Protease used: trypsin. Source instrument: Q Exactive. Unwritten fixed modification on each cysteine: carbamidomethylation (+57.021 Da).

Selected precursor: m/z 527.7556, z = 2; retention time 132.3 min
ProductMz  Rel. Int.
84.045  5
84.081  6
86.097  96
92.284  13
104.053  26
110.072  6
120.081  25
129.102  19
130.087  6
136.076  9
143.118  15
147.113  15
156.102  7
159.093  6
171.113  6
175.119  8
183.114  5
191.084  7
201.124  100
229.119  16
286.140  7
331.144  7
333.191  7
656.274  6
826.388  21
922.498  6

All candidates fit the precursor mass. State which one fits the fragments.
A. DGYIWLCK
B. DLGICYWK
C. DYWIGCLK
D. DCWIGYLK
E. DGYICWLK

B (DLGICYWK).

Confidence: firm, 99%
Ion assignments: 84.081: K-NH3 immonium | 86.097: L/I immonium | 129.102: y1-H2O | 130.087: y1-NH3 | 136.076: Y immonium | 143.118: internal LG-CO | 147.113: y1 | 159.093: W immonium | 171.113: internal LG | 201.124: a2 | 229.119: b2 | 286.140: b3 | 331.144: internal GIC | 333.191: y2 | 656.274: y4 | 826.388: y6